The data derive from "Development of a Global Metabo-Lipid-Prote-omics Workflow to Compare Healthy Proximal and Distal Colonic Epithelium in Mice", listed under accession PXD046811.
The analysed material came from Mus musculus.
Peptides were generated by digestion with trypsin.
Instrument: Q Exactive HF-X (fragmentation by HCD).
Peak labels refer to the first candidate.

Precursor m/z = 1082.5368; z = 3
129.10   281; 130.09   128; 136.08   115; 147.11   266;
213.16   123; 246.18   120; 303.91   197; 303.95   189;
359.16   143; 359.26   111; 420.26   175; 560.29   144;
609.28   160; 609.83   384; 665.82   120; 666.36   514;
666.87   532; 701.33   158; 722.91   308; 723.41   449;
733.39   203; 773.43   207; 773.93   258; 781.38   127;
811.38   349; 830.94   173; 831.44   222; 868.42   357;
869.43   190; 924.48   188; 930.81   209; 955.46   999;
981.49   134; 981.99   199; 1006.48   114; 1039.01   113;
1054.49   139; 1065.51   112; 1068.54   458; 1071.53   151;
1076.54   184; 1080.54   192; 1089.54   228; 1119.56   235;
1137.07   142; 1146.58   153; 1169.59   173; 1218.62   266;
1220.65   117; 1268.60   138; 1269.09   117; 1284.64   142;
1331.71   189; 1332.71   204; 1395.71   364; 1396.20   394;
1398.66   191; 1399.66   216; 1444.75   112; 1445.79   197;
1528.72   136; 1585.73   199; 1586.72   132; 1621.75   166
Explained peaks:
147.11	y1+
246.18	y2+
359.26	y3+
781.38	y6+
868.42	y7+
955.46	y8+
1068.54	y9+
1169.59	y10+
1398.66	y12+
129.10	b2++
420.26	b3+
733.39	b6+
1006.48	b9+
1119.56	b10+
560.29	b10++
1218.62	b11+
609.83	b11++
1331.71	b12+
666.36	b12++
722.91	b13++
773.43	b14++
830.94	b15++
981.49	b18++
130.09	y1-NH3+
1080.54	b20-NH3++
1137.07	b21-NH3++
1076.54	parent-NH3+++
213.16	IV internal
136.08	immonium Y
666.87	b12++ isotope
723.41	b13++ isotope
773.93	b14++ isotope
831.44	b15++ isotope
981.99	b18++ isotope
1332.71	b12+ isotope
1399.66	y12+ isotope
Best candidate: KKYPTDGSEIVLLTDGEDNTISSC[Carbamidomethyl]FDLVK at M+1 65%; else KKYPTDGSEIVLLTDGEDN[Deamidated]TISSC[Carbamidomethyl]FDLVK 10%
Deamidation and a 13C precursor both add about 1 Da.
Precursor neutral mass: 3244.589 Da (M+1 peak)